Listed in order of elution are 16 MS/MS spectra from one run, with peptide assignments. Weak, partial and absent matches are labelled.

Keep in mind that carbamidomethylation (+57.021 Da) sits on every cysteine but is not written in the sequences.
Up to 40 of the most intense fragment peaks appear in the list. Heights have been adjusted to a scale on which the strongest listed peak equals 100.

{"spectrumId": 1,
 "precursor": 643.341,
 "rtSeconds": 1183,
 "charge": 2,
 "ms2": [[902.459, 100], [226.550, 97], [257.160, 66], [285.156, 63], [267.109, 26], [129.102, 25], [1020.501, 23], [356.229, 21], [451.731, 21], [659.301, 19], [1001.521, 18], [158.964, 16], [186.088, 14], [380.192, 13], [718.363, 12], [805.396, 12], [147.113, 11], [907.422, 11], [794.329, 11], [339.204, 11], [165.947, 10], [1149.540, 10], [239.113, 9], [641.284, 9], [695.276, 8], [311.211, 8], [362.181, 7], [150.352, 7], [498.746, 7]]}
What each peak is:
ion	m/z
y1	147.11
y8	718.36
y9	805.40
y10	902.46
y10 2+	451.73
y11	1001.52
b3	186.09
b4	285.16
y1-H2O	129.10
a4	257.16
Ranking:
1. AGGVVPSSTGSAAPK: 90%
Monoisotopic mass: 1284.6674 Da | Explained intensity: 52% | Protein match: Adenylyl cyclase-associated protein (FOMPIDRAFT_1110430, S8ETS5)
Looks chimeric with: HELIVSCGEDK [z=2] - b2 267.11, b3 380.19, y7 794.33, y8 907.42, y9 1020.50, y10 1149.54

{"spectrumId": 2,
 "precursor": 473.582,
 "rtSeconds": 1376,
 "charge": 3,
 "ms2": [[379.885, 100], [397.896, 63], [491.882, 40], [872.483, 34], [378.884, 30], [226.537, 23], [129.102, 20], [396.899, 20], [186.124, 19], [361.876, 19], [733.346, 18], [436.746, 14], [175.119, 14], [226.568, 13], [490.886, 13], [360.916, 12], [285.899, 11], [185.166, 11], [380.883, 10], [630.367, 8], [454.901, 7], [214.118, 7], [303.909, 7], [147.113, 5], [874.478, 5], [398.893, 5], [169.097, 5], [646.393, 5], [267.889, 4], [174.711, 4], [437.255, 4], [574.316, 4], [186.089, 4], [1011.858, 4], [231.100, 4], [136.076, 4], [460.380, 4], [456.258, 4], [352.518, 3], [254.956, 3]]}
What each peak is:
ion	m/z
y1	175.12
y5	646.39
y7	872.48
y7 2+	436.75
b2	214.12
a2	186.12
Ranking:
1. NVM(ox)SVPETELKR: 90%
Monoisotopic mass: 1417.7235 Da | Explained intensity: 16% | Protein match: Mitochondrial aspartate-glutamate transporter AGC1 (FOMPIDRAFT_1022455, S8FQH4)

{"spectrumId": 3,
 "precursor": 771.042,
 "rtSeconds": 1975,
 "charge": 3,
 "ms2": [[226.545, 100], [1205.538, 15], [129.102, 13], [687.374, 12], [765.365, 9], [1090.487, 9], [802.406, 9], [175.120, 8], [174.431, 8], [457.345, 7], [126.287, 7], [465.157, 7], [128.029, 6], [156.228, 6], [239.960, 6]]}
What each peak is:
ion	m/z
y1	175.12
y7	687.37
y8	802.41
y10	1090.49
y11	1205.54
precursor-NH3 3+	765.37
Ranking:
1. EVVGHAAAATAKDCQDAVEAAAR: 60%

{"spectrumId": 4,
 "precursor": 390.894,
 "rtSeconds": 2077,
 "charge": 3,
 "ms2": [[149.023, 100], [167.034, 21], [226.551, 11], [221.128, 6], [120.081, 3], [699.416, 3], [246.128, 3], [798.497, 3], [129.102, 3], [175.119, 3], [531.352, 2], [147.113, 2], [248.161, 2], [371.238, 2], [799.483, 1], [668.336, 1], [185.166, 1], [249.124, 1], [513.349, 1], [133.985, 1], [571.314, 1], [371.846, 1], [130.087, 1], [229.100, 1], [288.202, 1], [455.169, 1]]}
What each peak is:
ion	m/z
y1	147.11
y4	513.35
y6	699.42
y7	798.50
y1-H2O	129.10
y1-NH3	130.09
Ranking:
1. VCIVGELRPK: 90%
Monoisotopic mass: 1169.6591 Da | Explained intensity: 7% | Protein match: Oxysterol-binding protein (FOMPIDRAFT_1024777, S8DZT2)

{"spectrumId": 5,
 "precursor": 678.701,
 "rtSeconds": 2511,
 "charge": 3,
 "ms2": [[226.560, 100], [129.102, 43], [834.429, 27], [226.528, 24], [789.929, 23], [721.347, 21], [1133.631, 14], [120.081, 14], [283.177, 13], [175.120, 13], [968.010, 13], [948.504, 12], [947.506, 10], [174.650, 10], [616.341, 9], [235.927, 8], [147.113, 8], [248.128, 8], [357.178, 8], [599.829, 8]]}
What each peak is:
ion	m/z
y1	175.12
y6	721.35
y7	834.43
y8	947.51
y10	1133.63
y14 2+	789.93
y18 2+	968.01
a2	129.10
PGK internal	283.18
GVEA internal	357.18
Ranking:
1. VGVEAPGKYSVILSSDEKR: 90%
Monoisotopic mass: 2033.0793 Da | Explained intensity: 48% | Protein match: 1,4-alpha-glucan-branching enzyme (FOMPIDRAFT_61895, S8F0M0)

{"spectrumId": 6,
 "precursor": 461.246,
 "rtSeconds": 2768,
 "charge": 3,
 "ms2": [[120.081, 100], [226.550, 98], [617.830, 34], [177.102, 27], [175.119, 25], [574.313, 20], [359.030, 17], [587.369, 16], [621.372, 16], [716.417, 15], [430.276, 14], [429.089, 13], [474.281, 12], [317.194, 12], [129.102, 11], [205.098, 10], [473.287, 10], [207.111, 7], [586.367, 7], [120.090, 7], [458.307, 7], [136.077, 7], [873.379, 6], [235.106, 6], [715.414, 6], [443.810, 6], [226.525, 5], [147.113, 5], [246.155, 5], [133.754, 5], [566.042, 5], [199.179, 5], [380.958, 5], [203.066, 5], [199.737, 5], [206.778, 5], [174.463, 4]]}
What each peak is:
ion	m/z
y1	175.12
y2	246.16
y3	317.19
y4	430.28
y8 2+	474.28
y10 2+	574.31
y11 2+	617.83
b2	235.11
a2	207.11
Imm-F	120.08
Ranking:
1. FSAERDFVIAAR: 99%
Monoisotopic mass: 1380.7150 Da | Explained intensity: 42% | Protein match: Nuclear pore complex protein Nup85 (FOMPIDRAFT_148803, S8FIF6)

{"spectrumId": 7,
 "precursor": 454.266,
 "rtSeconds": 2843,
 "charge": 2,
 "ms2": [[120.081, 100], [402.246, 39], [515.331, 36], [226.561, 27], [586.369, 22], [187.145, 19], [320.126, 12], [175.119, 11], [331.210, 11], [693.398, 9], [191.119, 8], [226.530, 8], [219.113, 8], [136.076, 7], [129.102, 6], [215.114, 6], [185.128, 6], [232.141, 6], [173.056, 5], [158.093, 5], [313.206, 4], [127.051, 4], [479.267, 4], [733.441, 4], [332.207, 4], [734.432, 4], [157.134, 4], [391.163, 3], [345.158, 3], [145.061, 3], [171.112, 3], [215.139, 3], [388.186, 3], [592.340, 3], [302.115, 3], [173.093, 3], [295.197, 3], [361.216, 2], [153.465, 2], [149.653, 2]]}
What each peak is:
ion	m/z
y4	479.27
y5	592.34
y6	693.40
b2	215.14
y1-H2O	129.10
a2	187.15
Imm-F	120.08
Ranking:
1. TLTIQGFK: 85%
Monoisotopic mass: 906.5175 Da | Explained intensity: 35% | Protein match: Structural maintenance of chromosomes protein (DAEQUDRAFT_737112, A0A165RQL8)
Looks chimeric with: GDFALAVGR [z=2] - b2 173.06, y1 175.12, y2 232.14, b3 320.13, y3 331.21, b4 391.16, y4 402.25, y5 515.33, y6 586.37

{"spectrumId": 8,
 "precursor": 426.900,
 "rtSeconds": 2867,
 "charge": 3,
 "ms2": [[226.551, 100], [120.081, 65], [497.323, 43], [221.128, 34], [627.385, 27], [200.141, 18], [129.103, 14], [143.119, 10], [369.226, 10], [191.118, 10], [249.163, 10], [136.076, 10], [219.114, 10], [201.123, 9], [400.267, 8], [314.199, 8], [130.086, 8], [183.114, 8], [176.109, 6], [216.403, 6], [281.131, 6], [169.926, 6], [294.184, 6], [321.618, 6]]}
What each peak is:
ion	m/z
y3	400.27
y4	497.32
y4 2+	249.16
y1-H2O	129.10
y1-NH3	130.09
a2	221.13
Imm-F	120.08
Ranking:
1. TFFASLDPPRK: 60%

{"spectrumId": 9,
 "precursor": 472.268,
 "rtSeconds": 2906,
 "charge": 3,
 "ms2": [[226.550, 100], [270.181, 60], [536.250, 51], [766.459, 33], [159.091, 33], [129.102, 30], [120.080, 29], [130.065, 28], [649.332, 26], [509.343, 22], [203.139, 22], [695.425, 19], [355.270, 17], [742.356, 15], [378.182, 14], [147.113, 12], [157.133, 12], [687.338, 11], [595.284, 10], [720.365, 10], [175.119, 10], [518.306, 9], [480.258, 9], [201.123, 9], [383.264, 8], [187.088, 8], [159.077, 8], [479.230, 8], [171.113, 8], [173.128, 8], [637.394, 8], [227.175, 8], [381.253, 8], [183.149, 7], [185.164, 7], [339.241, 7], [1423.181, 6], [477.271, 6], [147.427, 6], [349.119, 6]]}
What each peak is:
ion	m/z
y1	147.11
y3	378.18
y4	479.23
y5	536.25
y6	649.33
y7	720.37
b3	339.24
b5	509.34
b6	695.43
b7	766.46
y1-H2O	129.10
y2-NH3	201.12
Imm-W	159.09
Ranking:
1. KPIVAWAIGTCAK: 99%
Monoisotopic mass: 1413.7802 Da | Explained intensity: 39%

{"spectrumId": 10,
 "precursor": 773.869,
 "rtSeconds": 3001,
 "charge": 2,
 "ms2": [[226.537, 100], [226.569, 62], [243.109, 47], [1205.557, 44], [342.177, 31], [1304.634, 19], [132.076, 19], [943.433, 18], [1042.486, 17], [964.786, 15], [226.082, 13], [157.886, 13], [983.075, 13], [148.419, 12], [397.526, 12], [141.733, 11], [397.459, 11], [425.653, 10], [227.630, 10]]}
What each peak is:
ion	m/z
y7	943.43
y8	1042.49
y9	1205.56
y10	1304.63
b2	243.11
b3	342.18
b2-NH3	226.08
Ranking:
1. NQVYVFQNDTYR: 90%
Monoisotopic mass: 1545.7212 Da | Explained intensity: 40%

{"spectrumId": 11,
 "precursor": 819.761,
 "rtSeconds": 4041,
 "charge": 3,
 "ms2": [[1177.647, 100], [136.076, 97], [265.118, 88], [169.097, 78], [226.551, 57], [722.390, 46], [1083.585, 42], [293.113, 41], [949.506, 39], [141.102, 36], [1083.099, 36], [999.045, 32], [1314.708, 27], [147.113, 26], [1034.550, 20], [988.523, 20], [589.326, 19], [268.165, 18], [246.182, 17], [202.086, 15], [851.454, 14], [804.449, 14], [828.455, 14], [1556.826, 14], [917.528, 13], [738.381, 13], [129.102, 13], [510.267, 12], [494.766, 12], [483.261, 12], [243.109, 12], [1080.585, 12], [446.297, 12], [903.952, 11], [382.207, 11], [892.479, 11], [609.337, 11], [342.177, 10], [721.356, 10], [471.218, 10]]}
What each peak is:
ion	m/z
y1	147.11
y2	246.18
y4	446.30
y7	804.45
y8	917.53
y9	1080.59
y10	1177.65
y10 2+	589.33
y11	1314.71
y13	1556.83
y14 2+	828.46
y15 2+	892.48
y16 2+	949.51
y17 2+	999.05
y18 2+	1034.55
y19 2+	1083.10
y19 3+	722.39
b2	293.11
y1-H2O	129.10
a2	265.12
PA-CO internal	141.10
PA internal	169.10
NQ internal	243.11
PAV internal	268.17
VNQ internal	342.18
PAVN internal	382.21
NQVE internal	471.22
PAVNQ internal	510.27
PAVNQV internal	609.34
Imm-Y	136.08
Ranking:
1. YEPAVNQVELHPYLTQESLVK: 99%
Monoisotopic mass: 2456.2587 Da | Explained intensity: 81% | Protein match: NADP-dependent oxidoreductase domain-containing protein (FOMPIDRAFT_1023202, S8FJB3)

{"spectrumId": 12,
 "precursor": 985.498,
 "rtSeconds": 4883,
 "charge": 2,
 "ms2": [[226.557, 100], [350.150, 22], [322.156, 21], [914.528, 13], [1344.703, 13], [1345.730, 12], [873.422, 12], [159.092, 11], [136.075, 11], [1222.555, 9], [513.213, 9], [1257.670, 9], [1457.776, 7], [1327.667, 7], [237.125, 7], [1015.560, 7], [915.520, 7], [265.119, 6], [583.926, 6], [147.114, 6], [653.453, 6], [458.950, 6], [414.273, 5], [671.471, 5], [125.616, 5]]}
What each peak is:
ion	m/z
y1	147.11
y8	914.53
y9	1015.56
y11	1257.67
y12	1344.70
y13	1457.78
b2	350.15
b3	513.21
y12-NH3	1327.67
a2	322.16
Imm-Y	136.08
Imm-W	159.09
Ranking:
1. WYYLSNQTPDEVTLIK: 90%
Monoisotopic mass: 1968.9833 Da | Explained intensity: 42%

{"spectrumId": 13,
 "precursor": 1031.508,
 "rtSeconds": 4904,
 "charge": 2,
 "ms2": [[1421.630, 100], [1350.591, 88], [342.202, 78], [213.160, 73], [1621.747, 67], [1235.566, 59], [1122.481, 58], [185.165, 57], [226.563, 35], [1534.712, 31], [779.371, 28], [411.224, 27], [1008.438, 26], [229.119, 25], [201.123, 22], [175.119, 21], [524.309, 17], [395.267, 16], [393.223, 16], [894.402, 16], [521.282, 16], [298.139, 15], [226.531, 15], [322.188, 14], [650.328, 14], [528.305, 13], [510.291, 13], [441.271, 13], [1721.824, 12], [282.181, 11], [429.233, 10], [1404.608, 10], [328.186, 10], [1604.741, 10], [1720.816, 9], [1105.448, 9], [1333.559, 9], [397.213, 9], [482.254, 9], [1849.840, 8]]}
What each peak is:
ion	m/z
y1	175.12
y2	322.19
y3	393.22
y4	521.28
y5	650.33
y6	779.37
y7	894.40
y8	1008.44
y9	1122.48
y10	1235.57
y11	1350.59
y12	1421.63
y13	1534.71
y14	1621.75
y15	1720.82
b2	213.16
b3	342.20
b4	441.27
b5	528.31
y9-NH3	1105.45
y11-NH3	1333.56
y12-NH3	1404.61
b5-H2O	510.29
a2	185.17
SL internal	201.12
VE internal	229.12
VEV internal	328.19
EVSL internal	429.23
y15 iso1	1721.82
Ranking:
1. IVEVSLADLNNDEEQAFR: 99%
Monoisotopic mass: 2061.0015 Da | Explained intensity: 84% | Protein match: Small ribosomal subunit protein eS1 (RPS1, S8DW07)

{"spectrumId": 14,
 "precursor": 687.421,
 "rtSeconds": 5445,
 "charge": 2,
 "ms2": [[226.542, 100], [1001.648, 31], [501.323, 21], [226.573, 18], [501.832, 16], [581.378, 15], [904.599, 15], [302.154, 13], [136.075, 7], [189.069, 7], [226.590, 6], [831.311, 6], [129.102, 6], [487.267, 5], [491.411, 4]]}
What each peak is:
ion	m/z
y5	581.38
y8	904.60
y9	1001.65
y9 2+	501.32
b2	189.07
b3	302.15
Ranking:
1. MGLAPPLIPLVPR: 90%
Monoisotopic mass: 1372.8265 Da | Explained intensity: 38%

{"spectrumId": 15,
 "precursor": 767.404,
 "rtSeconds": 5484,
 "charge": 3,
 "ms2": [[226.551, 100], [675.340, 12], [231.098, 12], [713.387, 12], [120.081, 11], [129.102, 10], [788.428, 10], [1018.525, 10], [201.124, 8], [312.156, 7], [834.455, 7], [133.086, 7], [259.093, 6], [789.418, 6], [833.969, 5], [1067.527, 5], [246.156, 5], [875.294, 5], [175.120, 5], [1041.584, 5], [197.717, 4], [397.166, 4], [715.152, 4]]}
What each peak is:
ion	m/z
y1	175.12
y2	246.16
y6	675.34
y7	788.43
y9	1018.53
b7	713.39
Ranking:
1. VAKLEGDIVDLETEISNLDAR: 90%
Monoisotopic mass: 2299.1907 Da | Explained intensity: 21% | Protein match: Structural maintenance of chromosomes protein (FOMPIDRAFT_1037945, S8DX93)

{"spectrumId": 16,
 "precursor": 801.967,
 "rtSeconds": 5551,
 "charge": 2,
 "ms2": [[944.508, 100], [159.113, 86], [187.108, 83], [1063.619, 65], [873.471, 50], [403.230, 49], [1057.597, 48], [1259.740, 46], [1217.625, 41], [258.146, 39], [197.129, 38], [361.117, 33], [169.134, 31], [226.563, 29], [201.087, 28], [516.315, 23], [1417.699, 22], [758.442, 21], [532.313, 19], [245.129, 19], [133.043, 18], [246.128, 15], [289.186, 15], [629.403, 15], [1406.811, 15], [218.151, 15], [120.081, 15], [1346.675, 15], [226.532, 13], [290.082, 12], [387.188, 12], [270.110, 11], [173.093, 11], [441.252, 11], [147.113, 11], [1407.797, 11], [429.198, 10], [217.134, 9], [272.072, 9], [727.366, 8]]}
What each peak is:
ion	m/z
y9	1063.62
y9 2+	532.31
y11	1259.74
y12	1406.81
b2	197.13
b4	441.25
a2	169.13
Imm-F	120.08
Ranking:
1. VPFPVPTTYITVLR: 90%
Monoisotopic mass: 1601.9181 Da | Explained intensity: 21%
Looks chimeric with: SVAECLADELINAAK [z=2] - y1 147.11, b2 187.11, y2 218.15, b3 258.15, y3 289.19, b4 387.19, y4 403.23, y5 516.32, y6 629.40, y7 758.44, y8 873.47, y9 944.51, y10 1057.60, y11 1217.63, y12 1346.68, y13 1417.70

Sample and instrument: The sample material stems from Fomitopsis pinicola. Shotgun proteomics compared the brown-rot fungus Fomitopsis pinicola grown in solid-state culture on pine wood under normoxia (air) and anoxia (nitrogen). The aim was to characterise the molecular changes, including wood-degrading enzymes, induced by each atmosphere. The protein sample was treated with trypsin for digestion. Spectra were acquired on Orbitrap Exploris 480.